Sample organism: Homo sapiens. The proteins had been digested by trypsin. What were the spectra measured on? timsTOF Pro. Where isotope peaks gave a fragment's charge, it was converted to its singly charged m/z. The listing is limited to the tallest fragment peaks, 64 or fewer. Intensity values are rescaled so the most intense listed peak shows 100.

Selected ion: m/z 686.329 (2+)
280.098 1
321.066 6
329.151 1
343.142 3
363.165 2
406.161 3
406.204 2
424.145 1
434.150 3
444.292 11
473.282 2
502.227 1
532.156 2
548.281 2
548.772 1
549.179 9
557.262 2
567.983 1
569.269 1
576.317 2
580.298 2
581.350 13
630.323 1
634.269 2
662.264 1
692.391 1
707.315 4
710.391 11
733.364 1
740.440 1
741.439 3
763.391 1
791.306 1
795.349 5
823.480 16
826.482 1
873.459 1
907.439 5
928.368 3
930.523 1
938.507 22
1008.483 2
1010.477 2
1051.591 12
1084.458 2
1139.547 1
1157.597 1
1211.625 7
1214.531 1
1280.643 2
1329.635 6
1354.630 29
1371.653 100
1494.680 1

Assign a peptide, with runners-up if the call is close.
C[+57.0215]C[+57.0215]IDLEHGVLR, 99%

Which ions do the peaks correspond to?
y4 = 444.292 | y5 = 581.350 | y6 = 710.391 | y7 = 823.480 | y8 = 938.507 | y9 = 1051.591 | y10 = 1211.625 | b2 = 321.066 | b3 = 434.150 | b4 = 549.179 | b5 = 662.264 | b6 = 791.306 | b7 = 928.368 | b9 = 1084.458 | y6-H2O = 692.391 | a3 = 406.161 | a5 = 634.269 | precursor = 1371.653

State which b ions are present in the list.
b2, b3, b4, b5, b6, b7 and b9.

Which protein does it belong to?
Nuclear receptor-interacting protein 2 (NRIP2, Q9BQI9), residues 252 to 262.

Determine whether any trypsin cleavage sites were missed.
None present.

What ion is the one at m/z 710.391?
At m/z 710.391 the ion is y6, which denotes the last 6 residues (EHGVLR), charge 1+.